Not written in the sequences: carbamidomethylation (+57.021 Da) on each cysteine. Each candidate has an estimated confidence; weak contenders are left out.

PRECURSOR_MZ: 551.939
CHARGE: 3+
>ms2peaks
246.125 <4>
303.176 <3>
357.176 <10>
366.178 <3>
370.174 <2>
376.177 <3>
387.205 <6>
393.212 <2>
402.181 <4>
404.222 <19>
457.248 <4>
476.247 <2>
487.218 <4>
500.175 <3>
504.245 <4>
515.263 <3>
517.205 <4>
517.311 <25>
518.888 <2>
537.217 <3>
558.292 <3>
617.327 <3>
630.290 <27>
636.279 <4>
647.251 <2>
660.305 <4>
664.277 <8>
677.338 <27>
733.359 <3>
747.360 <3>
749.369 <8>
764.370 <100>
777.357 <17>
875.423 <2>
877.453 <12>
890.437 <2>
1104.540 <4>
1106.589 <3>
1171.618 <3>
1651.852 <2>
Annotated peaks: 303.18 y2; 404.22 y3; 517.31 y4; 677.34 y5; 764.37 y6; 877.45 y7; 387.21 b3; 515.26 b4; 630.29 b5; 777.36 b6; 890.44 b7; 660.31 y5-NH3; 504.25 y8-NH3^2; 246.13 a2; 357.18 internal LQD; 402.18 internal CLQ; 517.21 internal CLQD
Proposed peptide: LCLQDFISCITQR
Chance of being right: 0.99
Modified residues: only the fixed ones | Matched intensity: 78% | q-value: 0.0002 | Organism: Mus musculus | Observed mass: 1652.795 Da | Residues the ladder does not order: L1-L3, Q12-R13

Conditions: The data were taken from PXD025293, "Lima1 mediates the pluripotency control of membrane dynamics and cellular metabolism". The sample is from Mus musculus. Sample conditions: treatment: proximity-dependent biotinylation of Lima1 interactors; extract: anti-biotin antibody enrichment of biotinylated peptides. The proteins were cleaved with trypsin. Instrument used: timsTOF Pro. Fragment peaks have been charge-reduced to 1+ wherever their charge could be determined.